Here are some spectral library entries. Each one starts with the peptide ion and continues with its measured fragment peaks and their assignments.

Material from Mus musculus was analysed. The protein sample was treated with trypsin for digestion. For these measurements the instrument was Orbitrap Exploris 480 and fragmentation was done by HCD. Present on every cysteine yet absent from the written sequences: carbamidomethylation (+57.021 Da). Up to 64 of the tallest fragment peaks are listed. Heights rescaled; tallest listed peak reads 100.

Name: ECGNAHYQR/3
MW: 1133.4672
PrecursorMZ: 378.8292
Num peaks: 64
110.071 98 imm H
112.087 6 imm R-NH3
116.016 4
127.050 6
129.066 53
129.102 84
130.086 35
133.043 6 imm C(cam)
136.076 20 imm Y
147.113 33
159.077 6
172.071 11
175.119 25 y1
181.061 10
203.121 4
209.033 5
209.103 8
221.103 4
227.790 5
235.144 6
239.114 7
240.134 5
244.075 9
246.181 7
249.099 8
251.103 11
253.093 12
267.108 21
272.172 9
279.097 6
301.130 5
302.153 25 y4++
303.180 11 y2
306.119 7
316.841 6
335.145 6
337.671 12 y5++
348.710 9
350.112 100
352.174 4
354.144 8
354.651 12
362.175 7
363.166 12
371.168 5
372.852 5
409.241 5
414.692 11 y7-NH3++
423.204 17 y7++
430.700 5
436.190 5
444.699 9
466.240 45 y3
480.236 5
482.201 5
494.714 6
498.269 17
512.259 5
524.269 11
603.300 25 y4
643.300 5
648.259 6
674.333 9 y5
696.416 6
Match probability: 0.99

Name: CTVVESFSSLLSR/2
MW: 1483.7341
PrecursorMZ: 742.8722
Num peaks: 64
110.071 12
113.951 4
120.081 20 imm F
124.959 4
125.069 6
129.102 10
130.065 4
133.043 17 a1
136.076 17
143.081 6
143.118 5
147.113 6
153.066 14
158.093 4 y1-NH3
159.092 5
169.134 4
171.076 17
171.149 8 internal-VV-CO
173.128 7 internal-TV-CO
175.119 20 y1
189.069 11
197.128 5
199.144 5 internal-VV
201.124 10 internal-TV
215.139 7
216.098 4
221.129 4
229.119 5 internal-VE
234.090 28 a2
244.073 52 b2-H2O
262.085 43 b2
262.148 6 y2
270.145 3
301.114 6
315.148 6
317.128 5
333.157 6 a3
343.143 63 b3-H2O
361.153 41 b3
375.236 5 y3
432.228 5 a4
460.223 8 b4
488.321 4 y4
505.247 5
575.355 8 y5
662.384 22 y6
748.468 4
809.452 25 y7
878.477 4 y8-H2O
896.483 70 y8
911.527 4
912.534 4
953.501 4
1007.515 13 y9-H2O
1013.566 8
1025.526 100 y9
1083.602 7
1084.605 12
1106.588 6 y10-H2O
1124.594 96 y10
1205.646 3 y11-H2O
1223.661 46 y11
1240.693 5
1324.721 6 y12
Match probability: 0.99